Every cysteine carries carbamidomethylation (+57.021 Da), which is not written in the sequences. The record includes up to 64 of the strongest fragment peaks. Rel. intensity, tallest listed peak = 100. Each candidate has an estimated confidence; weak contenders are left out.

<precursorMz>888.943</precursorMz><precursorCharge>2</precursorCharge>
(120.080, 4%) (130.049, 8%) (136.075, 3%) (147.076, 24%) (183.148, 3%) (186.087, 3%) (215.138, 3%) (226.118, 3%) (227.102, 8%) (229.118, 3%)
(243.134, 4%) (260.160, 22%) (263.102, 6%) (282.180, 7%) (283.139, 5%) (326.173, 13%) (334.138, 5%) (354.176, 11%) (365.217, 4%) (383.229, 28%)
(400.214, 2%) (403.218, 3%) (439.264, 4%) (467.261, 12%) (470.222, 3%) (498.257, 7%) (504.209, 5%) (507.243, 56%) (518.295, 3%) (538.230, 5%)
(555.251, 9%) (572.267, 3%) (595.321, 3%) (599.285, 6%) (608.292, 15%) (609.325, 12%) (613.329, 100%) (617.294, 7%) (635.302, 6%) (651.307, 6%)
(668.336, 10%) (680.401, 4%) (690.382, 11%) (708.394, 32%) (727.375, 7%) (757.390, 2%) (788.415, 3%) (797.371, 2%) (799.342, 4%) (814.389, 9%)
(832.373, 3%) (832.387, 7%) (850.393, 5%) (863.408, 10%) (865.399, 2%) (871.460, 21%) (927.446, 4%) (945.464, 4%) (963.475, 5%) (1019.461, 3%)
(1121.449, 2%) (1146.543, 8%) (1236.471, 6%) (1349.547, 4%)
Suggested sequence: FDASTINTISNPGAGALQ, probability 0.99
Modified residues: none | Formula: C76H121N21O28 | Calculated mass: 1775.8690 Da | Matched intensity: 44% | Backbone bonds with an ion: 9 of 17 | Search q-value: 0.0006 | From protein: Gram-positive cocci surface proteins LPxTG domain-containing protein (APY09_05295, A0A0V8RS71) | Organism: Schaalia odontolytica | Measured neutral mass: 1775.871 Da
Assignments:
613.329: y7
147.076: y1
260.160: y2
467.261: internal PGAGAL
354.176: internal PGAGA
1146.543: b11-H2O
130.049: y1-NH3
727.375: y8
617.294: b6-H2O
832.387: b8-H2O
263.102: b2
635.302: b6
850.393: b8
283.139: internal PGAG
334.138: b3
963.475: b9
504.209: b5-H2O
120.080: Imm-F
945.464: b9-H2O
243.134: y2-NH3
186.087: internal GAG
226.118: internal PGA
797.371: y9-NH3

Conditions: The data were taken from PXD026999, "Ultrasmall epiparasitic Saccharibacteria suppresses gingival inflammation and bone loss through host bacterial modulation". Origin (species): Schaalia odontolytica. The sample: material: cell wall; medium: brain heart infusion (BHI) broth; time: 24 h growth; extract: mutanolysin-released cell wall proteins. Digest: trypsin. Data acquired on Orbitrap Fusion.